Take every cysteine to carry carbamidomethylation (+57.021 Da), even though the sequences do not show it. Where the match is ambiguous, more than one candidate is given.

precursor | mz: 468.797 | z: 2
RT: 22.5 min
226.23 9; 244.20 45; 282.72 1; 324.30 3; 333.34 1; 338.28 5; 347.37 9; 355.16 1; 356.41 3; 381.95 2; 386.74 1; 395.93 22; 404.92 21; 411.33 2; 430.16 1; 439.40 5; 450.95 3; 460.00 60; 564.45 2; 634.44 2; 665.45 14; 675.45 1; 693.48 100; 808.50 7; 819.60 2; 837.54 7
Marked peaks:
  244.20 y2
  837.54 y8
  693.48 b7
  347.37 b7++
  395.93 b8++
  226.23 y2-H2O
  324.30 y3-NH3
  665.45 a7
  460.00 precursor-H2O++
Candidates, best first:
- VSAKPLPPK (prob. 75%)

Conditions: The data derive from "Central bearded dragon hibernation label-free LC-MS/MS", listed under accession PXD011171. Biological source: Pogona vitticeps. The enzyme used for digestion was trypsin. Spectra were acquired on Orbitrap Fusion Lumos. The fragment scans are low resolution (about ±0.5 m/z).